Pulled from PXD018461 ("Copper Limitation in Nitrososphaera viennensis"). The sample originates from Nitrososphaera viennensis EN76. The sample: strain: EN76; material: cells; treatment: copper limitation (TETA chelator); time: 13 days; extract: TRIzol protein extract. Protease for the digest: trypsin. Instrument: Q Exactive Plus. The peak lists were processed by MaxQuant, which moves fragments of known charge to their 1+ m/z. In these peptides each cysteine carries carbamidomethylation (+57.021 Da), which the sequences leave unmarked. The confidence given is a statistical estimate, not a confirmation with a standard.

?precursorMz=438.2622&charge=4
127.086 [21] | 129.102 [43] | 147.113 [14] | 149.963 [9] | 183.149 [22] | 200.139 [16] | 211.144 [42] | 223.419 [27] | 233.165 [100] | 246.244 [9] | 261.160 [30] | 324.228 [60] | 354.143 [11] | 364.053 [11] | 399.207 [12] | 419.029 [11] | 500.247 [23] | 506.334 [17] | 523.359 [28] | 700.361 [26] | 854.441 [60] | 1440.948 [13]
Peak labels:
* 324.228 = PII internal
* 854.441 = y(8)
* 129.102 = y(1)-H2O
* 523.359 = b(5)
* 700.361 = y(6)
* 500.247 = y(4)
* 506.334 = b(5)-NH3
* 200.139 = b(2)
* 147.113 = y(1)
* 399.207 = y(7)(2+)
* 354.143 = SHE internal
Match: AKPIIIFLGPSLSHEK
Probability correct: 0.90
Modified residues: none
Precursor error: +0.5 ppm
Bonds covered: 7 of 15
Source protein: Putative TfuA domain-containing protein (NVIE_013970, A0A060HR31)
Measured neutral mass: 1749.020 Da
Order not shown by the fragments: A1-K2, P3-I5, I6-L8, S11-L12, S13-E15